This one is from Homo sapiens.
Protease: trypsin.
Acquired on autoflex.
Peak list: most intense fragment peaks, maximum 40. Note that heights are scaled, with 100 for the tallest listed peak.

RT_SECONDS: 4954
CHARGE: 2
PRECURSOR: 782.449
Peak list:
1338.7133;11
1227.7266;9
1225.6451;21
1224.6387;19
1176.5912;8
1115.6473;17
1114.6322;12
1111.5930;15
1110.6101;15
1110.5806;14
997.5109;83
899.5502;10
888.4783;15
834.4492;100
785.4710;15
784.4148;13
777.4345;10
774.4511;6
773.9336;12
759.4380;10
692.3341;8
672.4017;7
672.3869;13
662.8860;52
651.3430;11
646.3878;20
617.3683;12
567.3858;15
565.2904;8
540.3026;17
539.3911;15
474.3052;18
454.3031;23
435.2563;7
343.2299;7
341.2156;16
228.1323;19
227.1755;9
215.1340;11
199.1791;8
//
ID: ILINLYGMTAVLSR, 99%
Molecular formula: C71H122N18O19S; Matched intensity: 55%; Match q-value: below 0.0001; Peptide ends: one end was not made by the enzyme; Stretches of unproven order: T9-A10, V11-R14
Peak annotations:
199.1791 → a2
227.1755 → b2
228.1323 → internal IN
341.2156 → internal LIN
454.3031 → b4
474.3052 → y4
539.3911 → a5
567.3858 → b5
646.3878 → y6
773.9336 → precursor-NH3++
777.4345 → y7
834.4492 → y8
997.5109 → y9
1224.6387 → y11
1225.6451 → y11 13C